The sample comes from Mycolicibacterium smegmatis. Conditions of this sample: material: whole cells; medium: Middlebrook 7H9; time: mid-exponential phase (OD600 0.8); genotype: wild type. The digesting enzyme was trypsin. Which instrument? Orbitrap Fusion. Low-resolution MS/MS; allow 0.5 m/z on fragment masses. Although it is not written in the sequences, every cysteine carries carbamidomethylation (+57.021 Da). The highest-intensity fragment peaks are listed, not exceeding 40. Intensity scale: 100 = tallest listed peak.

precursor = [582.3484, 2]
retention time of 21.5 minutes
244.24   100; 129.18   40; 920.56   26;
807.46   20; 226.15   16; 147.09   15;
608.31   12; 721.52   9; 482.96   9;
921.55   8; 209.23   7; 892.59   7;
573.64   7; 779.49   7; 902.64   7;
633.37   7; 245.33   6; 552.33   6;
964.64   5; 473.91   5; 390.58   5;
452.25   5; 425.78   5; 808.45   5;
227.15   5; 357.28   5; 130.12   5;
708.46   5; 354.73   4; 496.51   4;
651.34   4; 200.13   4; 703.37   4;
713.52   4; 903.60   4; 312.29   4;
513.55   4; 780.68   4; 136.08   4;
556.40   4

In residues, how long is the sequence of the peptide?
12 residues long.

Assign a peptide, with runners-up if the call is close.
* AKGGHTVGVIPK 99%

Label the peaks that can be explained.
y1-H2O = 129.18 | y1 = 147.09 | b2 = 200.13 | y2-H2O = 226.15 | y2 = 244.24 | y3 = 357.28 | y8++ = 425.78 | y10++ = 482.96 | b6 = 552.33 | b7-H2O = 633.37 | b7 = 651.34 | b8 = 708.46 | y7 = 713.52 | a9 = 779.49 | b9 = 807.46 | b9 isotope = 808.45 | a10 = 892.59 | b10-H2O = 902.64 | b10 = 920.56 | b10 isotope = 921.55 | y10 = 964.64

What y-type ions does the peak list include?
y1, y2, y3, y7, y8 and y10.

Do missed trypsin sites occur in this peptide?
n = 1; after K2.

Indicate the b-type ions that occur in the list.
b2, b6, b7, b8, b9 and b10.